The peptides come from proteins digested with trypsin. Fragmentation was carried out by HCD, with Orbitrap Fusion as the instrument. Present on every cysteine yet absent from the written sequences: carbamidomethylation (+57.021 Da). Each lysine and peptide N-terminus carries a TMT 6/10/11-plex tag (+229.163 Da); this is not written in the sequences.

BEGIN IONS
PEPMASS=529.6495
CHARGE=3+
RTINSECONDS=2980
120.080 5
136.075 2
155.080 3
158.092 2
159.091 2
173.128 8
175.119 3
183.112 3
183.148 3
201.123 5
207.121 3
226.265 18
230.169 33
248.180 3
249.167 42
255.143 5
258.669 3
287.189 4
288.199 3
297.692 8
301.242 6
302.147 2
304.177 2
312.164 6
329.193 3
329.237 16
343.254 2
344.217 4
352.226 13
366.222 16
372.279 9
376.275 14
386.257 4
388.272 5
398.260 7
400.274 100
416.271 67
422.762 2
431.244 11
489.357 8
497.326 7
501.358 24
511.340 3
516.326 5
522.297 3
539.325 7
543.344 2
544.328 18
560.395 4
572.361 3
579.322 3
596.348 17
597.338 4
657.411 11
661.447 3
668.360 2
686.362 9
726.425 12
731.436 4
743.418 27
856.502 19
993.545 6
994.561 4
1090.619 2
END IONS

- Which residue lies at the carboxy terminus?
  Arginine (R).

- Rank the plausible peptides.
  1. GLPPHLFGPLGPR (0.99)

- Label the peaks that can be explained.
  175.119,y1
329.193,y3
539.325,y5
596.348,y6
743.418,y7
856.502,y8
993.545,y9
1090.619,y10
287.189,b1
400.274,b2
497.326,b3
731.436,b5
366.222,b5++
422.762,b6++
158.092,y1-NH3
255.143,y2-NH3
312.164,y3-NH3
522.297,y5-NH3
579.322,y6-NH3
372.279,a2
302.147,int FGP
120.080,Imm-F
230.169,cleaved tag

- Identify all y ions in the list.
  y1, y3, y5, y6, y7, y8, y9 and y10.

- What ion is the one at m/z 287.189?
  At m/z 287.189 the ion is b1, which denotes the first residue (G), charge 1+.

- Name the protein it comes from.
  E3 ubiquitin-protein ligase TRIP12 (TRIP12, Q14669), residues 410 to 422.